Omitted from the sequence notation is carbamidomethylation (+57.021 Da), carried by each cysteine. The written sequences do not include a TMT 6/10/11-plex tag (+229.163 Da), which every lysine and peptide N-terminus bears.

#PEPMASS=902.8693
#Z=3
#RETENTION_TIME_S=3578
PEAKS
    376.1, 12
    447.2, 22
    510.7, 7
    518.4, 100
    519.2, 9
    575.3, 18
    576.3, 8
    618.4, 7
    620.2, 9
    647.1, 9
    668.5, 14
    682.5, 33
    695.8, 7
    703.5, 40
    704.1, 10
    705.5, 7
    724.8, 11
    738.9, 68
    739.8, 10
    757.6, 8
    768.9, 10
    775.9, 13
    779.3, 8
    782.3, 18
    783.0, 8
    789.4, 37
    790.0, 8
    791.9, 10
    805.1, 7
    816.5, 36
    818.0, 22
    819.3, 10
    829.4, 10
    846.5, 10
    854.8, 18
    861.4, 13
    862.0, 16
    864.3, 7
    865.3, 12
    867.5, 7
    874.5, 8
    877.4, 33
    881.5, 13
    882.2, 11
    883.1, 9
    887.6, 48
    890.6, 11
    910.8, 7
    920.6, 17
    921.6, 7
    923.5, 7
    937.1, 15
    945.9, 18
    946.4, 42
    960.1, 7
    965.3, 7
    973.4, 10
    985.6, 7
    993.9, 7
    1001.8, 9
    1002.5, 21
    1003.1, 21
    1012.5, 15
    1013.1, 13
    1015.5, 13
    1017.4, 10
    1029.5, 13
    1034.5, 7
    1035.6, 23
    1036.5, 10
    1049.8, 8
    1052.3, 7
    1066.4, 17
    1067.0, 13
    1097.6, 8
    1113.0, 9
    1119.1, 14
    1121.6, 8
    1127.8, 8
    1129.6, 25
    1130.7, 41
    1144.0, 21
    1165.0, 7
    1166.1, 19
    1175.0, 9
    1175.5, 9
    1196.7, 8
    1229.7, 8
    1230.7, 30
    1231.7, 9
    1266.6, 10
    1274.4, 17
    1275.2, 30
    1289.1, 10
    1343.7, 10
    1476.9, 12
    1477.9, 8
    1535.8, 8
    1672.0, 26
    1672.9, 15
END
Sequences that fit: {"KGYIN(deam)SLGALTGGQALQQAK": "95%"}
Explained intensity: 52%; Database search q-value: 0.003; Protein match: Isocitrate lyase (aceA, P0A9G6); Protein positions: 63-82; Measured neutral mass: 2705.586 Da
Annotation: 447.2 (y_2+); 575.3 (y_3+); 703.5 (y_4+); 816.5 (y_5+); 887.6 (y_6+); 1015.5 (y_7+); 1129.6 (y_9+); 1230.7 (y_10+); 1343.7 (y_11+); 1672.0 (y_15+); 920.6 (b_4+); 1035.6 (b_5+); 518.4 (b_5++); 618.4 (b_7++); 647.1 (b_8++); 682.5 (b_9++); 1476.9 (b_10+); 738.9 (b_10++); 789.4 (b_11++); 818.0 (b_12++); 846.5 (b_13++); 910.8 (b_14++); 946.4 (b_15++); 1003.1 (b_16++); 1130.7 (b_18++); 1166.1 (b_19++); 937.1 (b_15-H2O++); 576.3 (y_3+ isotope); 921.6 (b_4+ isotope); 1036.5 (b_5+ isotope); 1231.7 (y_10+ isotope); 1477.9 (b_10+ isotope); 1672.9 (y_15+ isotope)

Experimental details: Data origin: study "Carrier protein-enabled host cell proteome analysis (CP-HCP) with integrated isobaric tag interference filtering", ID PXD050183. Sampled organism(s): Escherichia coli. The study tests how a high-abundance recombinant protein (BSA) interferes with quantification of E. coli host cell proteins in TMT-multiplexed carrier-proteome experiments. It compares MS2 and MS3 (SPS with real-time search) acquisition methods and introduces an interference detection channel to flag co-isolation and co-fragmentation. DH5-alpha E. coli grown in LB, lysed, trypsin-digested, TMT-labelled and multiplexed with varying carrier proteome and BSA; analysed on Orbitrap Fusion by data-dependent MS2 or SPS-MS3 with real-time search. Experimental condition: strain: DH5-alpha; material: cell lysate digest; medium: LB broth. The digesting enzyme was trypsin. Mass spectrometer Orbitrap Fusion, fragmentation CID. Fragment tolerance: 0.5 m/z.